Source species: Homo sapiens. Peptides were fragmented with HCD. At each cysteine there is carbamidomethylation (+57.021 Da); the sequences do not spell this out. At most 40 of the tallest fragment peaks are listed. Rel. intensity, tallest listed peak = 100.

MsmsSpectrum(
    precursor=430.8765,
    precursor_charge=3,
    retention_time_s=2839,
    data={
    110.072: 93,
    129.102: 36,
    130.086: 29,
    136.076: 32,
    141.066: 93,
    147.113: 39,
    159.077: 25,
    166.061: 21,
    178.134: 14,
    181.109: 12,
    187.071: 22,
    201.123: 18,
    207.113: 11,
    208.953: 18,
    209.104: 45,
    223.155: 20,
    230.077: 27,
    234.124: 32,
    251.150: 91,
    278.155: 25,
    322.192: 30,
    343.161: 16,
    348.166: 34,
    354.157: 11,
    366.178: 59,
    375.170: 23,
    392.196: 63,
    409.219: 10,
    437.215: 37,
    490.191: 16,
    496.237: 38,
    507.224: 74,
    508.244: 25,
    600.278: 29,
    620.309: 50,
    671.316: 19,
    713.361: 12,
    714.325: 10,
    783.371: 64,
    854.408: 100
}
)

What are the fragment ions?
| m/z | ion |
|---|---|
| 147.113 | y1 |
| 278.155 | y2 |
| 392.196 | y3 |
| 507.224 | y4 |
| 620.309 | y5 |
| 783.371 | y6 |
| 854.408 | y7 |
| 496.237 | y8(2+) |
| 187.071 | b2 |
| 437.215 | b4 |
| 671.316 | b6 |
| 129.102 | y1-H2O |
| 130.086 | y1-NH3 |
| 375.170 | y3-NH3 |
| 159.077 | a2 |
| 409.219 | a4 |
| 181.109 | internal HA-CO |
| 209.104 | internal HA |
| 223.155 | internal LH-CO |
| 230.077 | internal DN |
| 251.150 | internal LH |
| 343.161 | internal LDN |
| 366.178 | internal DLH |
| 110.072 | H immonium |
| 136.076 | Y immonium |

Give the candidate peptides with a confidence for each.
ADLHAYLDNMK - 0.99

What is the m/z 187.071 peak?
m/z 187.071, ion b2, the first 2 residues (AD), charge 1+.

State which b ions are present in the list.
b2, b4 and b6.

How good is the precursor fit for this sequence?
From the calculated m/z, 430.8764, an error of +0.2 ppm follows.

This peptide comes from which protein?
Tyrosine--tRNA ligase, cytoplasmic (YARS1, P54577), residues 74 to 84.